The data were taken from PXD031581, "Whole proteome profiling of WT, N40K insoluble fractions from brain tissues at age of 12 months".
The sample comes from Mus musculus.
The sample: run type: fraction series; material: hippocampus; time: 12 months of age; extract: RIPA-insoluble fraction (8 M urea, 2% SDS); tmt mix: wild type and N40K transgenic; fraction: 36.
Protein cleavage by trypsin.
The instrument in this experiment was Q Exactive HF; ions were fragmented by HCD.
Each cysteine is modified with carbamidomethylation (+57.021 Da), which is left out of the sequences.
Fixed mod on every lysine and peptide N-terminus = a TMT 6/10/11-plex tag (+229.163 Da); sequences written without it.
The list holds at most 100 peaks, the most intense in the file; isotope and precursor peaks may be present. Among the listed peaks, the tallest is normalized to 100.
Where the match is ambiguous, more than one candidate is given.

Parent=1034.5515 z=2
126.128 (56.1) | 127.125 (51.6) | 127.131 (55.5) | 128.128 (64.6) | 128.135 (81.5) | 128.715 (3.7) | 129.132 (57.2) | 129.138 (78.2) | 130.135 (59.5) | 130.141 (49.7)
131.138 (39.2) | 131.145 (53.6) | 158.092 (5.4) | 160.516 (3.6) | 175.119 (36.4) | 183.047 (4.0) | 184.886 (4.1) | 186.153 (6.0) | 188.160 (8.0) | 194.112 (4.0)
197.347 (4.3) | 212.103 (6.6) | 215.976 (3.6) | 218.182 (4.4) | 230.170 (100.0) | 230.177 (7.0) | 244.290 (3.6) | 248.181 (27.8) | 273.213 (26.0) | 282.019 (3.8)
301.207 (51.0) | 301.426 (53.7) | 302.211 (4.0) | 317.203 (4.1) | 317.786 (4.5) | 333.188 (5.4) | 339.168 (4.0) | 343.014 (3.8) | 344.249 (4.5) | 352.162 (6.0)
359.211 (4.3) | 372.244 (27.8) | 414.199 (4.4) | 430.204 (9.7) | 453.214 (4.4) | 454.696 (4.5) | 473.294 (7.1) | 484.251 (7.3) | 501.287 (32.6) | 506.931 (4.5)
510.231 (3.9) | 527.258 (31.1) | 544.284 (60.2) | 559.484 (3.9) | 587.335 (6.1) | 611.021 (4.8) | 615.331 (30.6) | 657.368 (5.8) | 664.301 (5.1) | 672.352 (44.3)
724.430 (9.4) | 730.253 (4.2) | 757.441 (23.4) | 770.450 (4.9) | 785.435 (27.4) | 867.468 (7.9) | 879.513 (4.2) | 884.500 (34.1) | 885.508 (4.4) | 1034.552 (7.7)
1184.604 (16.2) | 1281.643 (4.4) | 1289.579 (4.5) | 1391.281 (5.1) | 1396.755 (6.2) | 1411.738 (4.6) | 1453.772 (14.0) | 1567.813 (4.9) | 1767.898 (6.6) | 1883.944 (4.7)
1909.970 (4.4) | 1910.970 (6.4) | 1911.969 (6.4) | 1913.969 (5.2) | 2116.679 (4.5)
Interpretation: AAENGLVNGENLIPNGTR
Confidence in the match: near certain
Modifications: only the fixed ones
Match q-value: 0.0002
Taxon: Mus musculus
Observed mass: 2067.088 Da
Marked peaks: y1 175.12, y3 333.19, y5 544.28, y6 657.37, y7 770.45, y13 1396.76, y14 1453.77, y15 1567.81, y17 1767.90, b1 301.21, b2 372.24, b3 501.29, b4 615.33, b5 672.35, b6 785.44, b7 884.50, b10 1184.60, b12 1411.74, y1-17 158.09, y4-17 430.20, y5-17 527.26, a1 273.21, a2 344.25, a3 473.29, a4 587.34, a6 757.44, prec^2 1034.55, internal-PN 212.10, internal-ENGL 414.20, intact tag 230.17, reporter ion 126.13, reporter ion 127.13, reporter ion 127.13, reporter ion 128.13, reporter ion 128.14, reporter ion 129.13, reporter ion 129.14, reporter ion 130.14, reporter ion 130.14, reporter ion 131.14, reporter ion 131.15, b1 isotope 302.21, b7 isotope 885.51